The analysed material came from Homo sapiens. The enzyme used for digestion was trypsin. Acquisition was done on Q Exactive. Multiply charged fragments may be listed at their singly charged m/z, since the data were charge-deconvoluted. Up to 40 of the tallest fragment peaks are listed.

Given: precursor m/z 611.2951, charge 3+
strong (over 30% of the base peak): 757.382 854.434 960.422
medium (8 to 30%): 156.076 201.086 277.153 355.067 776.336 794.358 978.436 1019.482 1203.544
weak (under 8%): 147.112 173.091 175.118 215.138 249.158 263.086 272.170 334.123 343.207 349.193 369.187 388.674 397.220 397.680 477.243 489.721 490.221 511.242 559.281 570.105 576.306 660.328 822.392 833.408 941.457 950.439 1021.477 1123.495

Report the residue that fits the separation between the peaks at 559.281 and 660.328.
The spacing of 101.047 matches threonine (T), whose residue mass is 101.048.

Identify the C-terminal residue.
That is arginine (R).

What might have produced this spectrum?
RPDHSGGSPSPPTSEPAR 99%

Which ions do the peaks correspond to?
y1 = 175.118 | y3 = 343.207 | y5 = 559.281 | y6 = 660.328 | y7 = 757.382 | y8 = 854.434 | y9 = 941.457 | b3 = 369.187 | b8 = 794.358 | b8++ = 397.680 | b10 = 978.436 | b10++ = 489.721 | b8-H2O = 776.336 | b8-H2O++ = 388.674 | b10-H2O = 960.422 | a10 = 950.439 | b10++ 13C = 490.221